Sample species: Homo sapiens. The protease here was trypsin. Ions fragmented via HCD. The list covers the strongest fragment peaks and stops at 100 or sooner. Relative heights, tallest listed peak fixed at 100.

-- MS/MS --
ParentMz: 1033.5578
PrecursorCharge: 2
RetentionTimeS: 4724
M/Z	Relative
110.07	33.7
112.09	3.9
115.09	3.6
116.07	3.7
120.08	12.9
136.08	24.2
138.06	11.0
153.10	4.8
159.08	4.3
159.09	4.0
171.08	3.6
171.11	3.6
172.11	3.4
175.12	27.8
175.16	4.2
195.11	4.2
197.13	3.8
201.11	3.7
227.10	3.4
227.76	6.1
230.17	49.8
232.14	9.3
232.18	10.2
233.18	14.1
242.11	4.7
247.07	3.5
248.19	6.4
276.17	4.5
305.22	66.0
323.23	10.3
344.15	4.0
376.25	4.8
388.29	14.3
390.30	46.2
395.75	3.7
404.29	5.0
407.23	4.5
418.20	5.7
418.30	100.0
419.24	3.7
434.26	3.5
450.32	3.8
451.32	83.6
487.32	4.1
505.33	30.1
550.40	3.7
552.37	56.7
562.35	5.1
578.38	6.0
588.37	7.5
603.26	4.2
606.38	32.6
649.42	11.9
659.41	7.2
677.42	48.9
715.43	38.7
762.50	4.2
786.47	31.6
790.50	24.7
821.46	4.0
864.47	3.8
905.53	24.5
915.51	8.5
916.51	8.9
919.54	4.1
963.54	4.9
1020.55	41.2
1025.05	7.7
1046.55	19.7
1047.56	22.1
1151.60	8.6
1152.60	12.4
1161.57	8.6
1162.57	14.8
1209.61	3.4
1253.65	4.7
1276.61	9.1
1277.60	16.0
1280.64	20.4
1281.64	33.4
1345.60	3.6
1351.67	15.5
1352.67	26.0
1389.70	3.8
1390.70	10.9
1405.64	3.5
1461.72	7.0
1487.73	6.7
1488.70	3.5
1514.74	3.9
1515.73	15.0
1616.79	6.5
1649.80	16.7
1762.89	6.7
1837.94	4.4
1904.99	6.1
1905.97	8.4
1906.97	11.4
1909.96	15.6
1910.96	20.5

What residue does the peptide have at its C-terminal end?
Lysine (K)

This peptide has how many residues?
Its length is 13 residues.

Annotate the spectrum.
136.08	imm(Y)
247.07	internal DM
305.22	intact tag
344.15	internal IDD
390.30	a1
418.30	b1
451.32	y1
487.32	b2-H2O
505.33	b2
552.37	y2
578.38	a3
588.37	b3-H2O
606.38	b3
649.42	a4
659.41	b4-H2O
677.42	b4
715.43	y3
786.47	y4
790.50	b5
905.53	b6
915.51	y5
916.51	y5 13C
1020.55	b7
1025.05	parent-NH3^2+
1046.55	y6
1047.56	y6 13C
1151.60	b8
1161.57	y7
1276.61	y8
1280.64	b9
1351.67	b10
1389.70	y9
1514.74	b11

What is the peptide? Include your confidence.
[TMTpro]-ISTAIDDMEAYTK[TMTpro]
Conf.: confident